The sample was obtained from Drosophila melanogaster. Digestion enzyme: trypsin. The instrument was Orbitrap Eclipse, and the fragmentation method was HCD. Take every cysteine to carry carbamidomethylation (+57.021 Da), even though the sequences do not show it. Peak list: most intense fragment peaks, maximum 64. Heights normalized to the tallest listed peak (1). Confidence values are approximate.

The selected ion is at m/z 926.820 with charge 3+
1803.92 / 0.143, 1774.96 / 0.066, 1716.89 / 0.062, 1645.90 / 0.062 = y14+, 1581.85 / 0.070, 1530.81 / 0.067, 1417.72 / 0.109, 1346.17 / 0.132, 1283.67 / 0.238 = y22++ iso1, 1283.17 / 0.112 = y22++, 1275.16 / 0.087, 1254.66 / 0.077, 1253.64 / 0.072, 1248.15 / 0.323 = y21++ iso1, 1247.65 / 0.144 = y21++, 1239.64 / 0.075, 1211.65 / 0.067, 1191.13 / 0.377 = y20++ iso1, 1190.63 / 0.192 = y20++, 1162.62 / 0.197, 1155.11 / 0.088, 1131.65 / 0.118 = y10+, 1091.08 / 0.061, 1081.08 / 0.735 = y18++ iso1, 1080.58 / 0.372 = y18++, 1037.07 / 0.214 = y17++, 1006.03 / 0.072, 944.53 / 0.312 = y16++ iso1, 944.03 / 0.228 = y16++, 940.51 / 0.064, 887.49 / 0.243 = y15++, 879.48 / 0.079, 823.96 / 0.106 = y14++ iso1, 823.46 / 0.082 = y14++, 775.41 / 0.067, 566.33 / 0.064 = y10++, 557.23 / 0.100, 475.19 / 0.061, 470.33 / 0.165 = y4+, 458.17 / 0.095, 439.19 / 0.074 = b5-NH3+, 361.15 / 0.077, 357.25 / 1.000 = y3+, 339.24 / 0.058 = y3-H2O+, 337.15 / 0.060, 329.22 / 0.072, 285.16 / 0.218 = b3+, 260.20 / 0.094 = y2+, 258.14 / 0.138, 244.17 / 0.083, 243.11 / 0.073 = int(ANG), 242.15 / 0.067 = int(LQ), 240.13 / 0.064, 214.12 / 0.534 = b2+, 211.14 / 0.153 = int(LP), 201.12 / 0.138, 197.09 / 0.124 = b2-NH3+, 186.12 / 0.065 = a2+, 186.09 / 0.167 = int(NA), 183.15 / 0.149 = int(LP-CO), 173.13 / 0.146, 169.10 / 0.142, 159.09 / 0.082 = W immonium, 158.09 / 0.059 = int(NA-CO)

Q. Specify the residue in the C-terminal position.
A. Residue: lysine (K).

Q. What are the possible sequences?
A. VNANGYSWLQQCLIGREATFLPLK 0.99

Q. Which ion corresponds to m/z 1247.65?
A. The ion observed at m/z 1247.65 is y21++. It represents the last 21 residues (NGYSWLQQCLIGREATFLPLK), charge 2+.

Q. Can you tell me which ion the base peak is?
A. It is y3+ at m/z 357.25: the last 3 residues (PLK), charge 1+.

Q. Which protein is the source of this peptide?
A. GH17623p (CG3364, Q7K332), residues 114 to 137.